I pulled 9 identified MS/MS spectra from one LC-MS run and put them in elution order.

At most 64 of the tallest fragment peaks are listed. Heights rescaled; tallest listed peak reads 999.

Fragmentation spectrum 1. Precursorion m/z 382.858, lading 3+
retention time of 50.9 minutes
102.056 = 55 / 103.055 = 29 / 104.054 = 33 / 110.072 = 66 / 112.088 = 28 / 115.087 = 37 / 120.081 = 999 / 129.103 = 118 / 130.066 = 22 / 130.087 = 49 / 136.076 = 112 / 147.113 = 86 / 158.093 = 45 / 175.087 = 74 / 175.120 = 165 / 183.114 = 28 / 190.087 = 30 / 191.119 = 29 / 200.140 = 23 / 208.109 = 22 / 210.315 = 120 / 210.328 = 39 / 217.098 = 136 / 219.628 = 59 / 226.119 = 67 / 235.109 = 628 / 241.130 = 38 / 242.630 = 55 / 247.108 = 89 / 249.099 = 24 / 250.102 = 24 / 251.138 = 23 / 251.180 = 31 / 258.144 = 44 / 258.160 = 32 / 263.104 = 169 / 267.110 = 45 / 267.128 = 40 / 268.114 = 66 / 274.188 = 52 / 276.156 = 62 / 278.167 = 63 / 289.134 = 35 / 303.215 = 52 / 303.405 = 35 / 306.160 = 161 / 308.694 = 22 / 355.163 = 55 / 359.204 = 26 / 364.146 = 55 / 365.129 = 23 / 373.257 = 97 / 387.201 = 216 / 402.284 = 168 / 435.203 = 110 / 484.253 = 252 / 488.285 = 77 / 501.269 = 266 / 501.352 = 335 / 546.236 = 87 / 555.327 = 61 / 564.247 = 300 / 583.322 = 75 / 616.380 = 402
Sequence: TREPVEEMR
Conf.: high
Theoretical neutral mass: 1145.5499 Da; Intensity explained: 26%
Fragment annotation:
102.056 = 55 <imm E> / 103.055 = 29 <unknown> / 104.054 = 33 <imm M> / 110.072 = 66 <unknown> / 112.088 = 28 <imm R-NH3> / 115.087 = 37 <unknown> / 120.081 = 999 <unknown> / 129.103 = 118 <unknown> / 130.066 = 22 <unknown> / 130.087 = 49 <unknown> / 136.076 = 112 <unknown> / 147.113 = 86 <unknown> / 158.093 = 45 <y1-NH3> / 175.087 = 74 <unknown> / 175.120 = 165 <y1> / 183.114 = 28 <unknown> / 190.087 = 30 <unknown> / 191.119 = 29 <unknown> / 200.140 = 23 <unknown> / 208.109 = 22 <unknown> / 210.315 = 120 <unknown> / 210.328 = 39 <unknown> / 217.098 = 136 <unknown> / 219.628 = 59 <unknown> / 226.119 = 67 <unknown> / 235.109 = 628 <unknown> / 241.130 = 38 <b2-NH3> / 242.630 = 55 <b4++> / 247.108 = 89 <unknown> / 249.099 = 24 <unknown> / 250.102 = 24 <unknown> / 251.138 = 23 <unknown> / 251.180 = 31 <unknown> / 258.144 = 44 <unknown> / 258.160 = 32 <b2> / 263.104 = 169 <unknown> / 267.110 = 45 <unknown> / 267.128 = 40 <unknown> / 268.114 = 66 <unknown> / 274.188 = 52 <unknown> / 276.156 = 62 <unknown> / 278.167 = 63 <unknown> / 289.134 = 35 <y2-NH3> / 303.215 = 52 <unknown> / 303.405 = 35 <unknown> / 306.160 = 161 <y2> / 308.694 = 22 <unknown> / 355.163 = 55 <unknown> / 359.204 = 26 <a3> / 364.146 = 55 <unknown> / 365.129 = 23 <unknown> / 373.257 = 97 <unknown> / 387.201 = 216 <b3> / 402.284 = 168 <unknown> / 435.203 = 110 <y3> / 484.253 = 252 <b4> / 488.285 = 77 <unknown> / 501.269 = 266 <unknown> / 501.352 = 335 <unknown> / 546.236 = 87 <y4-H2O> / 555.327 = 61 <a5> / 564.247 = 300 <y4> / 583.322 = 75 <b5> / 616.380 = 402 <unknown>

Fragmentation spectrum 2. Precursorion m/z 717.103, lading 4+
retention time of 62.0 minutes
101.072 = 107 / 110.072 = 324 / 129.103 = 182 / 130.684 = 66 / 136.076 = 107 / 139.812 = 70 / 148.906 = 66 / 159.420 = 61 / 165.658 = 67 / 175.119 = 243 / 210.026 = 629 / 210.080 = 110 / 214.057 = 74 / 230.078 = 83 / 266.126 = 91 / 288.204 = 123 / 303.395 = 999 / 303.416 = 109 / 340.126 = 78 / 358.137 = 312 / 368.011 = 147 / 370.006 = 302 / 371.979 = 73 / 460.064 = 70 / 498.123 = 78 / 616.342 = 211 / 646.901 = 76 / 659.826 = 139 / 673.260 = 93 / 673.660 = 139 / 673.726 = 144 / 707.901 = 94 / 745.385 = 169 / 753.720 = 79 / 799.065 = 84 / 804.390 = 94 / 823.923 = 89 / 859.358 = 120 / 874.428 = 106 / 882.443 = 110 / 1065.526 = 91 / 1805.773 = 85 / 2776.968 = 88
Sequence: NDQIHQAEFHHQQIKEHEEAIQR
Conf.: fairly high
Theoretical neutral mass: 2864.3702 Da; Intensity explained: 28%
Fragment annotation:
101.072 = 107 <imm Q> / 110.072 = 324 <imm H> / 129.103 = 182 <unknown> / 130.684 = 66 <unknown> / 136.076 = 107 <unknown> / 139.812 = 70 <unknown> / 148.906 = 66 <unknown> / 159.420 = 61 <unknown> / 165.658 = 67 <unknown> / 175.119 = 243 <y1> / 210.026 = 629 <unknown> / 210.080 = 110 <unknown> / 214.057 = 74 <unknown> / 230.078 = 83 <b2> / 266.126 = 91 <unknown> / 288.204 = 123 <unknown> / 303.395 = 999 <unknown> / 303.416 = 109 <unknown> / 340.126 = 78 <b3-H2O> / 358.137 = 312 <b3> / 368.011 = 147 <unknown> / 370.006 = 302 <unknown> / 371.979 = 73 <unknown> / 460.064 = 70 <unknown> / 498.123 = 78 <unknown> / 616.342 = 211 <y5> / 646.901 = 76 <unknown> / 659.826 = 139 <unknown> / 673.260 = 93 <unknown> / 673.660 = 139 <unknown> / 673.726 = 144 <unknown> / 707.901 = 94 <unknown> / 745.385 = 169 <y6> / 753.720 = 79 <unknown> / 799.065 = 84 <y19+++> / 804.390 = 94 <unknown> / 823.923 = 89 <unknown> / 859.358 = 120 <unknown> / 874.428 = 106 <unknown> / 882.443 = 110 <y7> / 1065.526 = 91 <y17++> / 1805.773 = 85 <unknown> / 2776.968 = 88 <unknown>

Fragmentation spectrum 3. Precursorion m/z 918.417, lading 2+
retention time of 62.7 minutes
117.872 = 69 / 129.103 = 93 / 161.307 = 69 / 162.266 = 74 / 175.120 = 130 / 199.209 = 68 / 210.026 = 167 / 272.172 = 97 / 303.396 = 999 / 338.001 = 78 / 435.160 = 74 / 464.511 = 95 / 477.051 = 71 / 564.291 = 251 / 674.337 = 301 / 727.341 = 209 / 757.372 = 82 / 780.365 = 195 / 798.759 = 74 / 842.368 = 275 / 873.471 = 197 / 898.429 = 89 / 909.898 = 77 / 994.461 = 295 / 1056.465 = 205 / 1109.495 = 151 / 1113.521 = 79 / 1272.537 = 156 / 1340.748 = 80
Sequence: RETQPDDVDTDNQFR
Conf.: fairly high
Theoretical neutral mass: 1834.8082 Da; Intensity explained: 41%
Fragment annotation:
117.872 = 69 <unknown> / 129.103 = 93 <unknown> / 161.307 = 69 <unknown> / 162.266 = 74 <unknown> / 175.120 = 130 <y1> / 199.209 = 68 <unknown> / 210.026 = 167 <unknown> / 272.172 = 97 <unknown> / 303.396 = 999 <unknown> / 338.001 = 78 <unknown> / 435.160 = 74 <unknown> / 464.511 = 95 <unknown> / 477.051 = 71 <unknown> / 564.291 = 251 <y4> / 674.337 = 301 <unknown> / 727.341 = 209 <b6> / 757.372 = 82 <unknown> / 780.365 = 195 <y6> / 798.759 = 74 <unknown> / 842.368 = 275 <b7> / 873.471 = 197 <unknown> / 898.429 = 89 <unknown> / 909.898 = 77 <precursor-NH3++> / 994.461 = 295 <y8> / 1056.465 = 205 <b9> / 1109.495 = 151 <y9> / 1113.521 = 79 <unknown> / 1272.537 = 156 <b11> / 1340.748 = 80 <unknown>

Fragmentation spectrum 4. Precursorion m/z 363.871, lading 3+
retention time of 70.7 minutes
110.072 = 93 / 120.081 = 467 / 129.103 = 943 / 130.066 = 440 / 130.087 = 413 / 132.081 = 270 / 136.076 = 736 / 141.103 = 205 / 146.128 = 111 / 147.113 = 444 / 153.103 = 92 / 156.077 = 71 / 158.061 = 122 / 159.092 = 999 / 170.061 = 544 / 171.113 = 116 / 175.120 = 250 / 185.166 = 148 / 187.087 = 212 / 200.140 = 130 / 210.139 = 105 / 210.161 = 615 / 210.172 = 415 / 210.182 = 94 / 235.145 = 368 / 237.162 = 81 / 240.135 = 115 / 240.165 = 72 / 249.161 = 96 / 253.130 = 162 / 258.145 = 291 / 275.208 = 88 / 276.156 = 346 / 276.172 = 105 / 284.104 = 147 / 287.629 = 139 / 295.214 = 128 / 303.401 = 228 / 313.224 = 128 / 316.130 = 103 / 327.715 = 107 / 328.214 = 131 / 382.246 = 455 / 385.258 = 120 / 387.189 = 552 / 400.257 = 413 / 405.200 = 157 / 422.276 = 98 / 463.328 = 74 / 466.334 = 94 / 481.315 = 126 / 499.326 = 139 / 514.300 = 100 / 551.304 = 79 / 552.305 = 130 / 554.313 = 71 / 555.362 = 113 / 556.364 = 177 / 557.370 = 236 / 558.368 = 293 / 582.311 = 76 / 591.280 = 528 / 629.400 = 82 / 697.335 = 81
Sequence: KAISVWEEK
Conf.: high
Theoretical neutral mass: 1088.5866 Da; Intensity explained: 42%
Fragment annotation:
110.072 = 93 <unknown> / 120.081 = 467 <unknown> / 129.103 = 943 <y1-H2O> / 130.066 = 440 <unknown> / 130.087 = 413 <y1-NH3> / 132.081 = 270 <unknown> / 136.076 = 736 <unknown> / 141.103 = 205 <unknown> / 146.128 = 111 <unknown> / 147.113 = 444 <y1> / 153.103 = 92 <unknown> / 156.077 = 71 <unknown> / 158.061 = 122 <unknown> / 159.092 = 999 <imm W> / 170.061 = 544 <unknown> / 171.113 = 116 <unknown> / 175.120 = 250 <unknown> / 185.166 = 148 <unknown> / 187.087 = 212 <unknown> / 200.140 = 130 <b2> / 210.139 = 105 <unknown> / 210.161 = 615 <unknown> / 210.172 = 415 <unknown> / 210.182 = 94 <unknown> / 235.145 = 368 <unknown> / 237.162 = 81 <unknown> / 240.135 = 115 <unknown> / 240.165 = 72 <unknown> / 249.161 = 96 <unknown> / 253.130 = 162 <unknown> / 258.145 = 291 <y2-H2O> / 275.208 = 88 <unknown> / 276.156 = 346 <y2> / 276.172 = 105 <unknown> / 284.104 = 147 <unknown> / 287.629 = 139 <y4-NH3++> / 295.214 = 128 <b3-H2O> / 303.401 = 228 <unknown> / 313.224 = 128 <b3> / 316.130 = 103 <unknown> / 327.715 = 107 <unknown> / 328.214 = 131 <unknown> / 382.246 = 455 <b4-H2O> / 385.258 = 120 <unknown> / 387.189 = 552 <y3-H2O> / 400.257 = 413 <b4> / 405.200 = 157 <y3> / 422.276 = 98 <unknown> / 463.328 = 74 <unknown> / 466.334 = 94 <unknown> / 481.315 = 126 <b5-H2O> / 499.326 = 139 <b5> / 514.300 = 100 <unknown> / 551.304 = 79 <unknown> / 552.305 = 130 <unknown> / 554.313 = 71 <unknown> / 555.362 = 113 <unknown> / 556.364 = 177 <unknown> / 557.370 = 236 <unknown> / 558.368 = 293 <unknown> / 582.311 = 76 <unknown> / 591.280 = 528 <y4> / 629.400 = 82 <unknown> / 697.335 = 81 <unknown>

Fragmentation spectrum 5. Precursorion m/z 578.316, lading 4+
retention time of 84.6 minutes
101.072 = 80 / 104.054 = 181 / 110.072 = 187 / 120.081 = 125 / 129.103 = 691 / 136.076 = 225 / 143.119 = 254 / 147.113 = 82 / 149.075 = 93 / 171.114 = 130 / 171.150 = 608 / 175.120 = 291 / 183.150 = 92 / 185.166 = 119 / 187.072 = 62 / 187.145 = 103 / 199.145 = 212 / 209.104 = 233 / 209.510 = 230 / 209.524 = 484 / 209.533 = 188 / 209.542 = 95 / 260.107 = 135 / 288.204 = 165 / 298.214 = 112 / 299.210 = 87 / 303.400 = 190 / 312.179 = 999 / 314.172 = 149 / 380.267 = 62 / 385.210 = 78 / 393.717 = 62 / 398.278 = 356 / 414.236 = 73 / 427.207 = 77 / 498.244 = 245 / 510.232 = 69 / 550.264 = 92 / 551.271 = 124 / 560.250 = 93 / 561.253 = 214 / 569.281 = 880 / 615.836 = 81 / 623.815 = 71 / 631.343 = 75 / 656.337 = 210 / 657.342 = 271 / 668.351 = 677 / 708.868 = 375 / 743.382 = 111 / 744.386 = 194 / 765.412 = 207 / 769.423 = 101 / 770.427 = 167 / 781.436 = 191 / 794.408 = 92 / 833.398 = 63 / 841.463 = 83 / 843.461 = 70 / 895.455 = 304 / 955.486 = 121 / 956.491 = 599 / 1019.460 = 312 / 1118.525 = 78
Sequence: AVKVPQAHAEAQADLLVAADHR
Conf.: high
Theoretical neutral mass: 2309.2240 Da; Intensity explained: 40%
Fragment annotation:
101.072 = 80 <imm Q> / 104.054 = 181 <unknown> / 110.072 = 187 <imm H> / 120.081 = 125 <unknown> / 129.103 = 691 <unknown> / 136.076 = 225 <unknown> / 143.119 = 254 <a2> / 147.113 = 82 <unknown> / 149.075 = 93 <unknown> / 171.114 = 130 <b2> / 171.150 = 608 <unknown> / 175.120 = 291 <y1> / 183.150 = 92 <unknown> / 185.166 = 119 <unknown> / 187.072 = 62 <unknown> / 187.145 = 103 <unknown> / 199.145 = 212 <unknown> / 209.104 = 233 <unknown> / 209.510 = 230 <unknown> / 209.524 = 484 <unknown> / 209.533 = 188 <unknown> / 209.542 = 95 <unknown> / 260.107 = 135 <unknown> / 288.204 = 165 <unknown> / 298.214 = 112 <unknown> / 299.210 = 87 <b3> / 303.400 = 190 <unknown> / 312.179 = 999 <y2> / 314.172 = 149 <unknown> / 380.267 = 62 <b4-H2O> / 385.210 = 78 <unknown> / 393.717 = 62 <unknown> / 398.278 = 356 <b4> / 414.236 = 73 <unknown> / 427.207 = 77 <y3> / 498.244 = 245 <y4> / 510.232 = 69 <unknown> / 550.264 = 92 <unknown> / 551.271 = 124 <y5-H2O> / 560.250 = 93 <unknown> / 561.253 = 214 <unknown> / 569.281 = 880 <y5> / 615.836 = 81 <b12++> / 623.815 = 71 <unknown> / 631.343 = 75 <y12-H2O++> / 656.337 = 210 <unknown> / 657.342 = 271 <unknown> / 668.351 = 677 <y6> / 708.868 = 375 <b14++> / 743.382 = 111 <unknown> / 744.386 = 194 <unknown> / 765.412 = 207 <b15++> / 769.423 = 101 <unknown> / 770.427 = 167 <unknown> / 781.436 = 191 <y7> / 794.408 = 92 <unknown> / 833.398 = 63 <unknown> / 841.463 = 83 <unknown> / 843.461 = 70 <unknown> / 895.455 = 304 <unknown> / 955.486 = 121 <unknown> / 956.491 = 599 <unknown> / 1019.460 = 312 <unknown> / 1118.525 = 78 <unknown>

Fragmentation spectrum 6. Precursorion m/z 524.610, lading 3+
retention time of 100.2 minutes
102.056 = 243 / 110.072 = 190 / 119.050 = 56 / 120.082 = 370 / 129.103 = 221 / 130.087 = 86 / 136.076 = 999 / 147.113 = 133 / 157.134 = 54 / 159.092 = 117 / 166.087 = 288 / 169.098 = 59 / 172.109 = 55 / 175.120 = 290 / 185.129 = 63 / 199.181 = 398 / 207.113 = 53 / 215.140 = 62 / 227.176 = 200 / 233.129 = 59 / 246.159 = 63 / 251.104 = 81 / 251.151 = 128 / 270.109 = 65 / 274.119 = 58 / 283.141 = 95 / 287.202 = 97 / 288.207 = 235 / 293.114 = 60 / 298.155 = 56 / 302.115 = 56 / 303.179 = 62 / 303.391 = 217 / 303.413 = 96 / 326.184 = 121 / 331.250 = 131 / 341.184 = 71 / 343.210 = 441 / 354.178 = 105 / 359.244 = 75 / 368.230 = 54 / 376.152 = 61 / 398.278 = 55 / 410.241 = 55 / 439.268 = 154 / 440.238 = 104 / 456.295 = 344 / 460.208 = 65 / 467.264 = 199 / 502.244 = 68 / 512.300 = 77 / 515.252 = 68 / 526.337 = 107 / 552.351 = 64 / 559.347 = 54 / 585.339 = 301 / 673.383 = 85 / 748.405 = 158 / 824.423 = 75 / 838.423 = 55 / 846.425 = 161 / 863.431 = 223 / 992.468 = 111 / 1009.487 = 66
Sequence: LAGGPAIEDYELPAR
Conf.: high
Theoretical neutral mass: 1570.7991 Da; Intensity explained: 45%
Fragment annotation:
102.056 = 243 <imm E> / 110.072 = 190 <unknown> / 119.050 = 56 <unknown> / 120.082 = 370 <unknown> / 129.103 = 221 <unknown> / 130.087 = 86 <unknown> / 136.076 = 999 <imm Y> / 147.113 = 133 <unknown> / 157.134 = 54 <a2> / 159.092 = 117 <unknown> / 166.087 = 288 <unknown> / 169.098 = 59 <int PA> / 172.109 = 55 <y3++> / 175.120 = 290 <y1> / 185.129 = 63 <b2> / 199.181 = 398 <unknown> / 207.113 = 53 <unknown> / 215.140 = 62 <unknown> / 227.176 = 200 <unknown> / 233.129 = 59 <unknown> / 246.159 = 63 <y2> / 251.104 = 81 <unknown> / 251.151 = 128 <unknown> / 270.109 = 65 <unknown> / 274.119 = 58 <unknown> / 283.141 = 95 <int AGGP> / 287.202 = 97 <unknown> / 288.207 = 235 <unknown> / 293.114 = 60 <int YE> / 298.155 = 56 <unknown> / 302.115 = 56 <unknown> / 303.179 = 62 <unknown> / 303.391 = 217 <unknown> / 303.413 = 96 <unknown> / 326.184 = 121 <y3-NH3> / 331.250 = 131 <unknown> / 341.184 = 71 <unknown> / 343.210 = 441 <y3> / 354.178 = 105 <unknown> / 359.244 = 75 <unknown> / 368.230 = 54 <unknown> / 376.152 = 61 <unknown> / 398.278 = 55 <unknown> / 410.241 = 55 <unknown> / 439.268 = 154 <y4-NH3> / 440.238 = 104 <unknown> / 456.295 = 344 <y4> / 460.208 = 65 <unknown> / 467.264 = 199 <b6> / 502.244 = 68 <unknown> / 512.300 = 77 <unknown> / 515.252 = 68 <unknown> / 526.337 = 107 <unknown> / 552.351 = 64 <unknown> / 559.347 = 54 <unknown> / 585.339 = 301 <y5> / 673.383 = 85 <unknown> / 748.405 = 158 <y6> / 824.423 = 75 <b9> / 838.423 = 55 <unknown> / 846.425 = 161 <unknown> / 863.431 = 223 <y7> / 992.468 = 111 <y8> / 1009.487 = 66 <unknown>

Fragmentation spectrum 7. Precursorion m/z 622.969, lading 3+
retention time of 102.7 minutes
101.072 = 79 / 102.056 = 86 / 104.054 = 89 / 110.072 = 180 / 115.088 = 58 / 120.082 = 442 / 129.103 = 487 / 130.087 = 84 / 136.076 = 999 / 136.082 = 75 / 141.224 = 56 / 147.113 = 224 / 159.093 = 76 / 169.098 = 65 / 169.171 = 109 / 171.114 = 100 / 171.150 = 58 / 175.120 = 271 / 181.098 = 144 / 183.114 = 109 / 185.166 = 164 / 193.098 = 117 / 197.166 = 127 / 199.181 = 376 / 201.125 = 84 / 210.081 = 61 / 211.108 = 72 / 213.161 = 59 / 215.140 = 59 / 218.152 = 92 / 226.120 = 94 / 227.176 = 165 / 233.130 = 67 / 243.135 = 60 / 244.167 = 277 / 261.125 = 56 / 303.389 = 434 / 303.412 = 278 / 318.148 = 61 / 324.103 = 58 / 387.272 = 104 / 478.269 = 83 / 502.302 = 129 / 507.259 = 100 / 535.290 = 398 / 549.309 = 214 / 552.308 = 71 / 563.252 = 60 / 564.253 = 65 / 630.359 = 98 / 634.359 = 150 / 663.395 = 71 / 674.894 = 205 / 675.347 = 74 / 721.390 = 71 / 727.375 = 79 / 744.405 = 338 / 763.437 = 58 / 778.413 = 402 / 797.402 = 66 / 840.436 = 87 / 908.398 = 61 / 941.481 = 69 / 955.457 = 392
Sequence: LIYC[+57.0215]SMTGYGSVGPYAK
Conf.: high
Theoretical neutral mass: 1865.8692 Da; Intensity explained: 39%
Fragment annotation:
101.072 = 79 <unknown> / 102.056 = 86 <unknown> / 104.054 = 89 <imm M> / 110.072 = 180 <unknown> / 115.088 = 58 <unknown> / 120.082 = 442 <unknown> / 129.103 = 487 <y1-H2O> / 130.087 = 84 <y1-NH3> / 136.076 = 999 <imm Y> / 136.082 = 75 <unknown> / 141.224 = 56 <unknown> / 147.113 = 224 <y1> / 159.093 = 76 <unknown> / 169.098 = 65 <unknown> / 169.171 = 109 <unknown> / 171.114 = 100 <unknown> / 171.150 = 58 <unknown> / 175.120 = 271 <unknown> / 181.098 = 144 <unknown> / 183.114 = 109 <unknown> / 185.166 = 164 <unknown> / 193.098 = 117 <unknown> / 197.166 = 127 <unknown> / 199.181 = 376 <a2> / 201.125 = 84 <y2-NH3> / 210.081 = 61 <unknown> / 211.108 = 72 <unknown> / 213.161 = 59 <unknown> / 215.140 = 59 <unknown> / 218.152 = 92 <y2> / 226.120 = 94 <unknown> / 227.176 = 165 <b2> / 233.130 = 67 <unknown> / 243.135 = 60 <unknown> / 244.167 = 277 <unknown> / 261.125 = 56 <unknown> / 303.389 = 434 <unknown> / 303.412 = 278 <unknown> / 318.148 = 61 <int GPY> / 324.103 = 58 <unknown> / 387.272 = 104 <unknown> / 478.269 = 83 <y4> / 502.302 = 129 <unknown> / 507.259 = 100 <unknown> / 535.290 = 398 <y5> / 549.309 = 214 <unknown> / 552.308 = 71 <unknown> / 563.252 = 60 <unknown> / 564.253 = 65 <unknown> / 630.359 = 98 <unknown> / 634.359 = 150 <y6> / 663.395 = 71 <unknown> / 674.894 = 205 <unknown> / 675.347 = 74 <unknown> / 721.390 = 71 <y7> / 727.375 = 79 <unknown> / 744.405 = 338 <unknown> / 763.437 = 58 <unknown> / 778.413 = 402 <y8> / 797.402 = 66 <unknown> / 840.436 = 87 <unknown> / 908.398 = 61 <b8-H2O> / 941.481 = 69 <y9> / 955.457 = 392 <unknown>

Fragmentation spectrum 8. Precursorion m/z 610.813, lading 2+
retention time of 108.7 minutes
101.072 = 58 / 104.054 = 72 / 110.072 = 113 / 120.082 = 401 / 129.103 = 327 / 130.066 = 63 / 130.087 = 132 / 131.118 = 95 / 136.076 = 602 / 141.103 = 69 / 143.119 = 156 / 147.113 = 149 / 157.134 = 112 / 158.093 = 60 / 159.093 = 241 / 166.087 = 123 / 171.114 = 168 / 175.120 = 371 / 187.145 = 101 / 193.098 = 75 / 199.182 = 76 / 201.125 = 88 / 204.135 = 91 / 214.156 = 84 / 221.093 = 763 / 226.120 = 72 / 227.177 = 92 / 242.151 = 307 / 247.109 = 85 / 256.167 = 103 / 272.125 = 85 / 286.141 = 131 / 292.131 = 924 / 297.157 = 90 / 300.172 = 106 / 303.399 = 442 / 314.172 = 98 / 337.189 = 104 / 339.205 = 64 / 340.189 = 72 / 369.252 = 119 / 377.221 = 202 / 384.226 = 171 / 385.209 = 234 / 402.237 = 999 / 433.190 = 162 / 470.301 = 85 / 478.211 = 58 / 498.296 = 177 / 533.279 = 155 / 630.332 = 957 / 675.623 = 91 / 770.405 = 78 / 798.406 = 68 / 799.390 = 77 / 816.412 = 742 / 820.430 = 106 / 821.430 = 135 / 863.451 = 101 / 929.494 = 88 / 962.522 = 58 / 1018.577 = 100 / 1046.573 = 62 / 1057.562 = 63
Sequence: YGAIWPMPTGK
Conf.: high
Theoretical neutral mass: 1219.6060 Da; Intensity explained: 59%
Fragment annotation:
101.072 = 58 <unknown> / 104.054 = 72 <imm M> / 110.072 = 113 <unknown> / 120.082 = 401 <unknown> / 129.103 = 327 <y1-H2O> / 130.066 = 63 <unknown> / 130.087 = 132 <y1-NH3> / 131.118 = 95 <unknown> / 136.076 = 602 <imm Y> / 141.103 = 69 <unknown> / 143.119 = 156 <unknown> / 147.113 = 149 <y1> / 157.134 = 112 <unknown> / 158.093 = 60 <unknown> / 159.093 = 241 <imm W> / 166.087 = 123 <unknown> / 171.114 = 168 <unknown> / 175.120 = 371 <unknown> / 187.145 = 101 <unknown> / 193.098 = 75 <a2> / 199.182 = 76 <unknown> / 201.125 = 88 <unknown> / 204.135 = 91 <y2> / 214.156 = 84 <unknown> / 221.093 = 763 <b2> / 226.120 = 72 <unknown> / 227.177 = 92 <unknown> / 242.151 = 307 <int GAI> / 247.109 = 85 <unknown> / 256.167 = 103 <unknown> / 272.125 = 85 <unknown> / 286.141 = 131 <unknown> / 292.131 = 924 <b3> / 297.157 = 90 <unknown> / 300.172 = 106 <int IW> / 303.399 = 442 <unknown> / 314.172 = 98 <unknown> / 337.189 = 104 <unknown> / 339.205 = 64 <unknown> / 340.189 = 72 <unknown> / 369.252 = 119 <unknown> / 377.221 = 202 <unknown> / 384.226 = 171 <y4-H2O> / 385.209 = 234 <y4-NH3> / 402.237 = 999 <y4> / 433.190 = 162 <unknown> / 470.301 = 85 <unknown> / 478.211 = 58 <unknown> / 498.296 = 177 <unknown> / 533.279 = 155 <y5> / 630.332 = 957 <y6> / 675.623 = 91 <unknown> / 770.405 = 78 <unknown> / 798.406 = 68 <y7-H2O> / 799.390 = 77 <y7-NH3> / 816.412 = 742 <y7> / 820.430 = 106 <unknown> / 821.430 = 135 <unknown> / 863.451 = 101 <unknown> / 929.494 = 88 <y8> / 962.522 = 58 <unknown> / 1018.577 = 100 <unknown> / 1046.573 = 62 <unknown> / 1057.562 = 63 <y10>

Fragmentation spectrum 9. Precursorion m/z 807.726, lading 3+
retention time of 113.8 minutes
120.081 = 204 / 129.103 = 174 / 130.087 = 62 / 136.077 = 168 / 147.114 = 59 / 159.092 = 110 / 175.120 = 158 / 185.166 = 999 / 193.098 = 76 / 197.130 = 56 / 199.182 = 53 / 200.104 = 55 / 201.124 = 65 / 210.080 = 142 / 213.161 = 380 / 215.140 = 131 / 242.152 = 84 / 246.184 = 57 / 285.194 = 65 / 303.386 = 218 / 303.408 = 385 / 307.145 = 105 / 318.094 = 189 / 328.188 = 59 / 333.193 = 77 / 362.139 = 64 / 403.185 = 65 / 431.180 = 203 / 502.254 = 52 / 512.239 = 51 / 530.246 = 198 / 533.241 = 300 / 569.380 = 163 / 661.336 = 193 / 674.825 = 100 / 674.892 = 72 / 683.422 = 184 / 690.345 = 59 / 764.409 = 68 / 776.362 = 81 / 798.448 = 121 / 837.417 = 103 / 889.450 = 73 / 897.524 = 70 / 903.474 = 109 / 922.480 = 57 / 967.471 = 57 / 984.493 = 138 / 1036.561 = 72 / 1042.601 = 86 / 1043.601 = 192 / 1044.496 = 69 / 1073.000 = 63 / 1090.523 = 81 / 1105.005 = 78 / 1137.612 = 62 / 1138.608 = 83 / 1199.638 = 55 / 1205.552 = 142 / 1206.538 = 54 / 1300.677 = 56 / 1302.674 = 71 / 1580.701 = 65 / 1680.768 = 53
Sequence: LVSDDLVVDM[+15.9949]IDSNLDKPEC[+57.0215]K
Conf.: high
Theoretical neutral mass: 2420.1451 Da; Intensity explained: 47%
Fragment annotation:
120.081 = 204 <unknown> / 129.103 = 174 <y1-H2O> / 130.087 = 62 <y1-NH3> / 136.077 = 168 <unknown> / 147.114 = 59 <y1> / 159.092 = 110 <unknown> / 175.120 = 158 <unknown> / 185.166 = 999 <a2> / 193.098 = 76 <unknown> / 197.130 = 56 <unknown> / 199.182 = 53 <unknown> / 200.104 = 55 <unknown> / 201.124 = 65 <unknown> / 210.080 = 142 <unknown> / 213.161 = 380 <b2> / 215.140 = 131 <unknown> / 242.152 = 84 <unknown> / 246.184 = 57 <unknown> / 285.194 = 65 <unknown> / 303.386 = 218 <unknown> / 303.408 = 385 <unknown> / 307.145 = 105 <y2> / 318.094 = 189 <int SDD> / 328.188 = 59 <int DLV> / 333.193 = 77 <unknown> / 362.139 = 64 <int VDM[+15.9949]> / 403.185 = 65 <unknown> / 431.180 = 203 <int SDDL> / 502.254 = 52 <y8++> / 512.239 = 51 <b5-H2O> / 530.246 = 198 <b5> / 533.241 = 300 <y4> / 569.380 = 163 <unknown> / 661.336 = 193 <y5> / 674.825 = 100 <unknown> / 674.892 = 72 <unknown> / 683.422 = 184 <unknown> / 690.345 = 59 <unknown> / 764.409 = 68 <unknown> / 776.362 = 81 <y6> / 798.448 = 121 <unknown> / 837.417 = 103 <unknown> / 889.450 = 73 <y7> / 897.524 = 70 <unknown> / 903.474 = 109 <unknown> / 922.480 = 57 <unknown> / 967.471 = 57 <unknown> / 984.493 = 138 <b18-H2O++> / 1036.561 = 72 <unknown> / 1042.601 = 86 <unknown> / 1043.601 = 192 <unknown> / 1044.496 = 69 <unknown> / 1073.000 = 63 <unknown> / 1090.523 = 81 <y9> / 1105.005 = 78 <y19++> / 1137.612 = 62 <unknown> / 1138.608 = 83 <unknown> / 1199.638 = 55 <unknown> / 1205.552 = 142 <y10> / 1206.538 = 54 <unknown> / 1300.677 = 56 <unknown> / 1302.674 = 71 <unknown> / 1580.701 = 65 <y13> / 1680.768 = 53 <unknown>

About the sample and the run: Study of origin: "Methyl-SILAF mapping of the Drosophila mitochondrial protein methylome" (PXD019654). The sample was taken from Drosophila melanogaster. Proteins were cut into peptides with trypsin. Fragmentation was done with HCD.